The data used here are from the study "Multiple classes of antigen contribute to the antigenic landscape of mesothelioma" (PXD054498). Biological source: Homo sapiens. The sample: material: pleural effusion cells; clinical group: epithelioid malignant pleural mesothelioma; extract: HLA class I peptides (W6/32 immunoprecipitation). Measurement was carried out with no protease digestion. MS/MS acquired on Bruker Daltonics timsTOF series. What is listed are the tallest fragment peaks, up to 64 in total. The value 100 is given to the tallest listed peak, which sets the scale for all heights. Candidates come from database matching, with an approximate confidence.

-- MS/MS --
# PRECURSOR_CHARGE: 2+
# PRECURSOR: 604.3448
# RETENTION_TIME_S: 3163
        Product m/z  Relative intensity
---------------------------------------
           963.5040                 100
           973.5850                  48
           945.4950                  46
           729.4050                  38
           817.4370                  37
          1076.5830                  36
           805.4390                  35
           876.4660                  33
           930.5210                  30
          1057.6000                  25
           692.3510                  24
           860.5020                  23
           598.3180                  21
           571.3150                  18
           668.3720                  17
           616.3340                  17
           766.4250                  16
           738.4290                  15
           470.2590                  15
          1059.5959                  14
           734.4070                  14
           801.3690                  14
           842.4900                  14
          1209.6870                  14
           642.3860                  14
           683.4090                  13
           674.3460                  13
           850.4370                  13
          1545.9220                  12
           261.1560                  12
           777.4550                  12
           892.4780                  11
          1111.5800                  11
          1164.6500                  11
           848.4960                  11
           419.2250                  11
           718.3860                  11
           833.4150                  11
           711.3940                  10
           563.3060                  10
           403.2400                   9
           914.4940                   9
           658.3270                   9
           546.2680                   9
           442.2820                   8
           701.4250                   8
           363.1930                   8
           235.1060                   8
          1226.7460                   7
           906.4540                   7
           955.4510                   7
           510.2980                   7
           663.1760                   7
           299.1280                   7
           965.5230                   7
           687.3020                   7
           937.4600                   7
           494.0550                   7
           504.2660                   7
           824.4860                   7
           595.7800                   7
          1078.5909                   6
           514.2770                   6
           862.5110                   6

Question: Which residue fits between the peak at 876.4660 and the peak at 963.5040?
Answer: The spacing comes out at 87.0380. That corresponds to serine (S), residue mass 87.0320.

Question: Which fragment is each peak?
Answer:
403.2400	y4
860.5020	y8
973.5850	y9 +L
235.1060	b2 +AY
563.3060	b5 +LSK
692.3510	b6 +E
805.4390	b7 +L
876.4660	b8 +A
963.5040	b9 +S
1076.5830	b10 +L
842.4900	y8-H2O
546.2680	b5-NH3
674.3460	b6-H2O
945.4950	b9-H2O

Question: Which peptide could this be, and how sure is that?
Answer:
1. AYLSKELASLL	confident, 99%